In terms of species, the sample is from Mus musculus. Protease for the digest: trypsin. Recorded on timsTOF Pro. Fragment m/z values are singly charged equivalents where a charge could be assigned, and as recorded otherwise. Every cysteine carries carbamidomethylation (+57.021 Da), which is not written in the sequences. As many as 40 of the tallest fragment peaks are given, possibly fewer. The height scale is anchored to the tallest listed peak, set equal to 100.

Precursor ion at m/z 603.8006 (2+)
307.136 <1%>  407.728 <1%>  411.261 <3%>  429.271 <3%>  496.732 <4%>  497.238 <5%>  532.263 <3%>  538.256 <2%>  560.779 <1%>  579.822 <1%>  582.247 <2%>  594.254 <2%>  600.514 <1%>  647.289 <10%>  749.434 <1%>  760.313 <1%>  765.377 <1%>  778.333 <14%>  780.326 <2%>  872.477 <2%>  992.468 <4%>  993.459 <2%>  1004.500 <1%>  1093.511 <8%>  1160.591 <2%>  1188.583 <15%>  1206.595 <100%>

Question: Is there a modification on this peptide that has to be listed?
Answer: Yes, this peptide carries hydroxyisobutyrylation on K3.

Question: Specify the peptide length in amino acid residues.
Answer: Residue count: 9.

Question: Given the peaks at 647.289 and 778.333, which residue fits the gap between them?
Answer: Gap of 131.044 observed, consistent with residue mass 131.040 for methionine (M).

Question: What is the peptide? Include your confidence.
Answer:
1) LTK(hib)MDGNWR - 90%

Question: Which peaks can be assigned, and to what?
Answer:
411.261	b3-18
429.271	b3
496.732	y7(2+)
497.238	y7(2+)+i
532.263	y4
538.256	y8-18(2+)
647.289	y5
760.313	y6-18
778.333	y6
992.468	y7
1093.511	y8
1206.595	parent

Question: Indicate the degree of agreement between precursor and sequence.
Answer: Computed m/z 603.8004, giving +0.3 ppm error.

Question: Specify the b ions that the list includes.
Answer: b3.